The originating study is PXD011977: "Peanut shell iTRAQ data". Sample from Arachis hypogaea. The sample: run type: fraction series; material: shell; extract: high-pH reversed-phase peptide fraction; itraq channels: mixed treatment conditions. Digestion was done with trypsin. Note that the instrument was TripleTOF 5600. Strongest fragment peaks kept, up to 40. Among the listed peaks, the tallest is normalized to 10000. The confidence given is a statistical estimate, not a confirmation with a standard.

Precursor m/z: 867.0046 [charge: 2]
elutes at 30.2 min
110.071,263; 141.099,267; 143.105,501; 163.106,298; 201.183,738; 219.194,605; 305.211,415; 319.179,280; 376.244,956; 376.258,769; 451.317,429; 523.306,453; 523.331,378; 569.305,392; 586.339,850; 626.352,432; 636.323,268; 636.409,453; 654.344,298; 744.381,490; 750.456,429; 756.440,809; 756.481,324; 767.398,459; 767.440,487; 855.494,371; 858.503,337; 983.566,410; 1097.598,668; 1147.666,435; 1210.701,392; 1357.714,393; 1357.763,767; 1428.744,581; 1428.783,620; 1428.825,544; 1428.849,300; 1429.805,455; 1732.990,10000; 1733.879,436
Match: (itraq8)-AFLNQVGLPAVSGR
ID confidence: 99%
Next best: none in contention
Calculated mass: 1731.9939 Da | Precursor mass error: +0.5 ppm | Cleavages seen: 8 of 13 | Observed mass: 1731.995 Da
Interpreted peaks:
376.244,b1
586.339,y6
756.440,y8
1357.763,y13
1097.598,y11
636.409,b3
1147.666,b8
750.456,b4
983.566,y10
1210.701,y12
569.305,y6-NH3
855.494,y9
858.503,p-NH3 2+
319.179,y3